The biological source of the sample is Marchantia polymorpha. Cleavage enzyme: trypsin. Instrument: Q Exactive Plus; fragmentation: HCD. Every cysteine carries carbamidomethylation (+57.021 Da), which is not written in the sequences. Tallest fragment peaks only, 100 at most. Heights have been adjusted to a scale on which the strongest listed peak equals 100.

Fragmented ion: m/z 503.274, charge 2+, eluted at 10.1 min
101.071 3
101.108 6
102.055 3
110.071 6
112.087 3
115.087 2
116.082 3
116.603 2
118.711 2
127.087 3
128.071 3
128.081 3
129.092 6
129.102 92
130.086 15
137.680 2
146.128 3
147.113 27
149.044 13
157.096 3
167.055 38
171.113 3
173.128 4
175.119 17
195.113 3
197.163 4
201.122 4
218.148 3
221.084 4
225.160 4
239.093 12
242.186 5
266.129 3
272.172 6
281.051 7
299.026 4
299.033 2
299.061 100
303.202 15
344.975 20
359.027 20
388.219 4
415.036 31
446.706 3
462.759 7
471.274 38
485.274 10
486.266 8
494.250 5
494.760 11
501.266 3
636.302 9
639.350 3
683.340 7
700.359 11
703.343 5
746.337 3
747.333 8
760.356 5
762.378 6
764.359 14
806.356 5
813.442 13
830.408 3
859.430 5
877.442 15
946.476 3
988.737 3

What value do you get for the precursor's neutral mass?
Neutral mass = 2 × (m/z − 1.00728) = 1004.533 Da.

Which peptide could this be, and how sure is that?
1. KLQAM(+15.99)DGVK (0.99)

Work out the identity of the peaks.
y1 at 147.113; y3 at 303.202; y6 at 636.302; y7 at 764.359; y8 at 877.442; b2 at 242.186; b6 at 703.343; b8 at 859.430; y1-H2O at 129.102; y1-NH3 at 130.086; y5-CH4SO at 501.266; y7-CH4SO at 700.359; y7-NH3 at 747.333; y8-CH4SO at 813.442; b2-NH3 at 225.160; a1 at 101.108; prec-CH4SO^2+ at 471.274; prec-NH3^2+ at 494.760; imm Q at 101.071

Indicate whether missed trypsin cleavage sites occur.
Cleavage was missed after K1, for a total of 1.

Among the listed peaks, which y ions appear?
y1, y3, y6, y7 and y8.

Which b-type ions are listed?
b2, b6 and b8.